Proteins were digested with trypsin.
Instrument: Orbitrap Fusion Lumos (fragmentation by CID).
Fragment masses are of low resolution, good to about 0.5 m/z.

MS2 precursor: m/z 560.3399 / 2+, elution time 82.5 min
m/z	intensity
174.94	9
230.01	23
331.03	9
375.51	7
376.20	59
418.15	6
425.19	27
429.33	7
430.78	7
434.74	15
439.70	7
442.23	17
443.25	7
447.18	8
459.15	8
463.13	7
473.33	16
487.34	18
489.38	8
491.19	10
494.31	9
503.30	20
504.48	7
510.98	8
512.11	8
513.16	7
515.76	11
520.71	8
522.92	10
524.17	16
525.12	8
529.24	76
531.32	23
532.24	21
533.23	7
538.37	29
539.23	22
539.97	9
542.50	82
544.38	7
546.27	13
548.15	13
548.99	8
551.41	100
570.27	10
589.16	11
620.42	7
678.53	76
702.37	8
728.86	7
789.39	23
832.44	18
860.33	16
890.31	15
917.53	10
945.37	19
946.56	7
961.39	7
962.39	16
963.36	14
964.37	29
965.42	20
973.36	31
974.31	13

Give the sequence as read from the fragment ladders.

The 2+ precursor ion, m/z 560.3399, has neutral mass 1118.665 Da.

From the C-terminus, the y series, with water plus one proton (19.018) as its origin:
y1 174.94: +155.92 = R
y(n) 442.23: +267.29 = an unresolved gap
y(n) 589.16: +146.93 = F
y(n) 702.37: +113.21 = L/I
y(n) 789.39: +87.02 = S
Remaining mass between the last y ion and MH+: 330.28 = T with the terminal +229.16

Series: b; read from: N-terminus; start: a proton (1.007):
b2 418.15: +417.14 = a mass that would fit G + M, or S + T, after taking off the terminal +229.16
b3 531.32: +113.17 = L/I
b4 678.53: +147.21 = F
b6 832.44: +153.91 = a mass that would fit G + P
Last b ion to whole peptide (MH+, less water): 269.22 = a mass that would fit L/I + R

Joining the ladders at b 832.44 and y 174.94: 113.30 = L/I

These singly charged ions give only part of the sequence: (tmt)-TSLF<gap 153.91>LR. Any L could be I.

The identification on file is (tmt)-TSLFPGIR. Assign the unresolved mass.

PG accounts for the 153.91 gap (calc. 154.074).
Calculated mass 1118.665 Da; observed 1118.665 Da.

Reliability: 99%
Fragment annotation: 174.94 [y1]; 418.15 [b2]; 425.19 [y4-NH3]; 442.23 [y4]; 503.30 [a3]; 531.32 [b3]; 551.41 [prec-H2O^2+]; 589.16 [y5]; 678.53 [b4]; 702.37 [y6]; 789.39 [y7]; 832.44 [b6]; 917.53 [a7]